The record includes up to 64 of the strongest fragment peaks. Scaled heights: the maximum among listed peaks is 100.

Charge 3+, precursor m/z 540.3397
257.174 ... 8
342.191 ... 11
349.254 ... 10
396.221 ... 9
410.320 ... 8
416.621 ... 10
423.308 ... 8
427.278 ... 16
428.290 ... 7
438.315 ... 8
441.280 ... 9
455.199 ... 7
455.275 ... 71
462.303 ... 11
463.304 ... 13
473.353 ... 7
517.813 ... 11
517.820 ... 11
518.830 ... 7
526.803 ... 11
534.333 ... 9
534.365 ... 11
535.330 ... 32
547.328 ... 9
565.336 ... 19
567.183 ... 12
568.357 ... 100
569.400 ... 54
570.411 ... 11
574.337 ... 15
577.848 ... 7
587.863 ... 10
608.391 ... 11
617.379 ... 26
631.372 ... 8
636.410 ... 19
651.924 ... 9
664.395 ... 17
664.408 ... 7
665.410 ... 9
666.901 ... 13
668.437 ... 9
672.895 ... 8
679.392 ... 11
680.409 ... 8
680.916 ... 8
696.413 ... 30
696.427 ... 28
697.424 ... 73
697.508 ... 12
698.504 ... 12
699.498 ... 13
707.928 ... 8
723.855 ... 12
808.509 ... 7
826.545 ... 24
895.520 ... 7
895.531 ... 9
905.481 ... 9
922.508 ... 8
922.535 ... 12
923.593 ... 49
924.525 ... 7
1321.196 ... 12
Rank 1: RQGLLQPEKPIVLK - toss-up; or RQGILQPEKPIVLK - toss-up
Precursor neutral mass: 1617.997 Da
Peak labels for the first candidate: [(568.357, "b(5)"), (455.275, "b(4)"), (569.400, "y(5)"), (923.593, "y(8)"), (696.413, "b(6)"), (826.545, "y(7)"), (565.336, "b(10)-H2O++"), (427.278, "a(4)"), (574.337, "b(10)++"), (697.508, "y(6)"), (342.191, "b(3)"), (517.813, "y(9)-NH3++"), (679.392, "b(6)-NH3"), (462.303, "y(8)++"), (349.254, "y(6)++"), (534.333, "precursor-H2O+++"), (905.481, "b(8)-NH3"), (922.508, "b(8)"), (680.916, "b(12)++ isotope"), (680.409, "b(12)++"), (257.174, "a(2)"), (664.408, "int PEKPIV")]

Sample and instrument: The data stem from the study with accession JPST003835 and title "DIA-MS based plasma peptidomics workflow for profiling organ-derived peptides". In terms of species, the sample is from Mus musculus. Experimental condition: material: liver; extract: endogenous peptide extract. Sample preparation did not include digestion with a protease. Recorded on timsTOF HT.